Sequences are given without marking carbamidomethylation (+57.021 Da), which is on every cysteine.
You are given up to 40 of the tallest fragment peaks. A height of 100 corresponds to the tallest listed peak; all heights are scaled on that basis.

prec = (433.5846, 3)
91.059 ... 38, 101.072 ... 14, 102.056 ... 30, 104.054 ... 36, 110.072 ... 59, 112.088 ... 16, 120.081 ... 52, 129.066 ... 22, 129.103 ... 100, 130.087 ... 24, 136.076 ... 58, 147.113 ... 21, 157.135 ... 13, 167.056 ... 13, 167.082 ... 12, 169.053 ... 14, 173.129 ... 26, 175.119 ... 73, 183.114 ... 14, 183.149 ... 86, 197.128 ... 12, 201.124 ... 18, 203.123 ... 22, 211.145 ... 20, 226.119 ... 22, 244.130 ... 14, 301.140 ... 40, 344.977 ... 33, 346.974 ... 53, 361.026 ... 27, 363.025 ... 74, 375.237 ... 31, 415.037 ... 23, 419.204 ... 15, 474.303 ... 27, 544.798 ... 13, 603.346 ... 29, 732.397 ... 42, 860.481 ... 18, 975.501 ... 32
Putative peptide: LPIDKEEVSLR - near certain
Formula: C57H99N15O19 | Share of listed intensity explained: 32% | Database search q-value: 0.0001 | From protein: Structural maintenance of chromosomes protein 3 (SMC3, Q9UQE7) | Position in protein: 89-99 | Residues whose order the peaks leave open: L1-P2, S9-L10
Labelled peaks: 102.056 (immonium E), 112.088 (immonium R-NH3), 175.119 (y1), 183.149 (a2), 211.145 (b2), 375.237 (y3), 474.303 (y4), 544.798 (y9²⁺), 603.346 (y5), 732.397 (y6), 860.481 (y7), 975.501 (y8)

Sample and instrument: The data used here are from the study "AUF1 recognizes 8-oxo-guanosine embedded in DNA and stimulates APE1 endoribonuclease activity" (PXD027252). The sample was obtained from Homo sapiens. Recorded for this sample: treatment: bait: dsDNA with 8-oxo-riboG. Peptides were generated by digestion with trypsin. MS/MS on Q Exactive, fragmentation by HCD.